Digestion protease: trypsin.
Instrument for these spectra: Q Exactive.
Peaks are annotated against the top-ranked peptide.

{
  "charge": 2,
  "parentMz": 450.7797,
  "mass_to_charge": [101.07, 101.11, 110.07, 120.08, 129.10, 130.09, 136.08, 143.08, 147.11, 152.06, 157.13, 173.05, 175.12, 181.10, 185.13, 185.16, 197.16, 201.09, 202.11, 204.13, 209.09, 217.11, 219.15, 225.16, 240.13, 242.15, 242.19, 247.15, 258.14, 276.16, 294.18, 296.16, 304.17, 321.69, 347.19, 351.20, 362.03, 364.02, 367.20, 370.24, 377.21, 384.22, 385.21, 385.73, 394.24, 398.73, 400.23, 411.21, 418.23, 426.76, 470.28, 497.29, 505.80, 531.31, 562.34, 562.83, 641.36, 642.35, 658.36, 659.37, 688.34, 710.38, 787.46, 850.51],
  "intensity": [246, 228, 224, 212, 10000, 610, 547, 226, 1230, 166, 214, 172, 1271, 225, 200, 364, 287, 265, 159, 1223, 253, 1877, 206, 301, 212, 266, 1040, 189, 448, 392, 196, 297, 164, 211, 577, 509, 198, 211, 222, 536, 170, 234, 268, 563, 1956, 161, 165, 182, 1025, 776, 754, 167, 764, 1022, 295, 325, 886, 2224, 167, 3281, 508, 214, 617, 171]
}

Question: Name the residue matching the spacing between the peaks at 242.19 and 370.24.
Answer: The peaks are 128.05 apart, matching glutamine (Q) with residue mass 128.06.

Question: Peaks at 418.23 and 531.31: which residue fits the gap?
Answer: Gap 113.08: leucine or isoleucine (L/I), residue mass 113.08.

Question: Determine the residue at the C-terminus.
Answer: Lysine, written K.

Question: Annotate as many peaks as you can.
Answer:
101.07 imm Q
101.11 imm K
129.10 y1-H2O+
130.09 y1-NH3+
147.11 y1+
225.16 b2-NH3+
242.19 b2+
258.14 y2-H2O+
276.16 y2+
347.19 y3+
370.24 b3+
384.22 internal-QLAA
385.73 y7-NH3++
394.24 y7++
418.23 y4+
531.31 y5+
641.36 y6-H2O+
642.35 y6-NH3+
659.37 y6+
787.46 y7+

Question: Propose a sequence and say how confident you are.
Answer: LKQLAAEK, probability 0.99

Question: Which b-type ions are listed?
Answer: b2 and b3.

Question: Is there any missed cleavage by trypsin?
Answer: 1 (after K2).

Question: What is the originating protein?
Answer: Electron transfer flavoprotein-ubiquinone oxidoreductase (C7S16_0363, A0AAW9CYK6, Burkholderia thailandensis), residues 36 to 43.